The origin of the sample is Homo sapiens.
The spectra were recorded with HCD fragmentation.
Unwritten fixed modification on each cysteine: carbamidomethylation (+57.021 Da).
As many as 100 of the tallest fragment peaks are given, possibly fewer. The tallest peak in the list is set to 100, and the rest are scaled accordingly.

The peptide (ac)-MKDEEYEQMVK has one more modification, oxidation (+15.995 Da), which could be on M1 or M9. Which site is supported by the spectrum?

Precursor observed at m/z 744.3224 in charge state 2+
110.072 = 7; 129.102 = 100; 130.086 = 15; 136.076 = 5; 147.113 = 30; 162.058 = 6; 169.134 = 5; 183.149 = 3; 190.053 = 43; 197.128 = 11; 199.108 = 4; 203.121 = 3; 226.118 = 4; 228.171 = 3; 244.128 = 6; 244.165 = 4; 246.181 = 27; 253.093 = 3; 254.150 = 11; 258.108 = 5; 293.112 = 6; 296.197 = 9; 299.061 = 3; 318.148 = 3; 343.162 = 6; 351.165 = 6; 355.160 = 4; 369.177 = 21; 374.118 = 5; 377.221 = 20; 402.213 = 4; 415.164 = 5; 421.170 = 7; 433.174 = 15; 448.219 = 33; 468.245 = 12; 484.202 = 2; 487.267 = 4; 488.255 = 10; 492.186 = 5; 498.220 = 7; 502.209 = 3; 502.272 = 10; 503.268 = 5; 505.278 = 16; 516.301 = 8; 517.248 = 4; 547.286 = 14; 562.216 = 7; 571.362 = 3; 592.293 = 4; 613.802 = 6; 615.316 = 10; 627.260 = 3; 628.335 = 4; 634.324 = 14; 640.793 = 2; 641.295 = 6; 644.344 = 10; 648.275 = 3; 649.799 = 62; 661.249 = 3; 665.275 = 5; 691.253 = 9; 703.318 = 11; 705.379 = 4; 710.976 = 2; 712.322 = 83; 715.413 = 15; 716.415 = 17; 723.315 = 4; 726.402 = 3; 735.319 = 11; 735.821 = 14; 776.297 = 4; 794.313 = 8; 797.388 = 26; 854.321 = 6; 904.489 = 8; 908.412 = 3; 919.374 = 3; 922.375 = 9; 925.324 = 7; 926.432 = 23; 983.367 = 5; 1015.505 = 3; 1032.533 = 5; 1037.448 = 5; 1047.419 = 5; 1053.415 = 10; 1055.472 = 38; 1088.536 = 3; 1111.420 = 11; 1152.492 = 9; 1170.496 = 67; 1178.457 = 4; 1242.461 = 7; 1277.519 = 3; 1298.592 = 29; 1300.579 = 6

site: M1 | peptide: (ac)-M(ox)KDEEYEQMVK. Agreement with b1 at 190.053, y10^2+ at 649.799 and y9 at 1170.496 is found for M1 but not for M9.

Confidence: very high, 99%
Fragment assignments:
- y1-H2O, 129.10
- y1-NH3, 130.09
- imm(Y), 136.08
- y1, 147.11
- a1, 162.06
- b1, 190.05
- y2-H2O, 228.17
- internal-KD, 244.13
- y2, 246.18
- b2-CH4SO, 254.15
- internal-EQ, 258.11
- internal-EY, 293.11
- b2, 318.15
- b3-CH4SO, 369.18
- internal-DEE, 374.12
- y3, 377.22
- b3-H2O, 415.16
- internal-YEQ, 421.17
- b3, 433.17
- y4-H2O, 487.27
- y4-NH3, 488.26
- b7^2+, 492.19
- b4-CH4SO, 498.22
- y4, 505.28
- b4, 562.22
- b5-CH4SO, 627.26
- y5, 634.32
- y10-H2O^2+, 640.79
- y10^2+, 649.80
- b5, 691.25
- parent-CH4SO^2+, 712.32
- parent-H2O^2+, 735.32
- parent-H2O^2+ 13C, 735.82
- y6, 797.39
- b6, 854.32
- y7-H2O, 908.41
- y7, 926.43
- b7, 983.37
- b8-CH4SO, 1047.42
- y8, 1055.47
- b8, 1111.42
- y9-H2O, 1152.49
- y9, 1170.50
- b9-CH4SO, 1178.46
- b9, 1242.46
- y10, 1298.59